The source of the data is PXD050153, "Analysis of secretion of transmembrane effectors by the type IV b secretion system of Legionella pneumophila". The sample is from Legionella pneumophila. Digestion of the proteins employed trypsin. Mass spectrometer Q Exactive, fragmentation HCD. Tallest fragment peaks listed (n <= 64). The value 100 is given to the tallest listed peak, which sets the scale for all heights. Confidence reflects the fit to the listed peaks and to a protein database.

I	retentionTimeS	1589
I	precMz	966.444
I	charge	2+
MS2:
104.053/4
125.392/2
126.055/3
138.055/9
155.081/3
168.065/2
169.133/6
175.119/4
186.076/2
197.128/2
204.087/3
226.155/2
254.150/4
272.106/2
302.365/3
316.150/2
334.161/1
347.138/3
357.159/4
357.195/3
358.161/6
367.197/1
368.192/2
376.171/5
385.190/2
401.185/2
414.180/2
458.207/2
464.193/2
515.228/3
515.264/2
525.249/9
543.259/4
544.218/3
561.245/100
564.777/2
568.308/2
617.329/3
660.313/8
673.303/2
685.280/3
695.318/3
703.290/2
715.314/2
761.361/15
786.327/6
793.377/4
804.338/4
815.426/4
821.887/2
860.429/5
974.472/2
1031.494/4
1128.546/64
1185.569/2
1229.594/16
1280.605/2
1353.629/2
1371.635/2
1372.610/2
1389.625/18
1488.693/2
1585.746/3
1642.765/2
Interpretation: GTMGPVC[Carbamidomethyl]TPGNVTVPC[Carbamidomethyl]ER, probability 99%
PTMs: carbamidomethylation on C7 and carbamidomethylation on C16 | Calculated mass: 1930.8699 Da | Intensity explained: 84% | Bond coverage: 14 of 17 | Measured neutral mass: 1930.873 Da | Specificity: one end was not made by the enzyme
Marked peaks: y(4) = 561.245; y(10) = 1128.546; y(12) = 1389.625; y(11) = 1229.594; y(6) = 761.361; b(6)-H2O = 525.249; y(5) = 660.313; b(8)-H2O = 786.327; internal-PV-CO = 169.133; y(7) = 860.429; y(1) = 175.119; y(9) = 1031.494; y(14) 2+ = 793.377; b(8) = 804.338; b(6) = 543.259; imm(M) = 104.053; internal-GPV = 254.150; internal-PVC[Carbamidomethyl] = 357.159; b(7)-H2O = 685.280; y(14) = 1585.746; y(12) 2+ = 695.318; y(4)-NH3 = 544.218; b(4) = 347.138; internal-GP = 155.081; internal-MGPV = 385.190; y(15) 2+ = 821.887; internal-PVC[Carbamidomethyl]T = 458.207; internal-GPVC[Carbamidomethyl] = 414.180; b(7) = 703.290; y(13) = 1488.693; b(14)-H2O = 1353.629; b(14) = 1371.635; y(10) 2+ = 564.777; y(8) = 974.472; b(3)-H2O = 272.106; internal-PV = 197.128; a(6) = 515.264; internal-PGNV = 368.192; y(15) = 1642.765; internal-PGNVTV = 568.308; y(12)-NH3 = 1372.610; y(3) = 464.193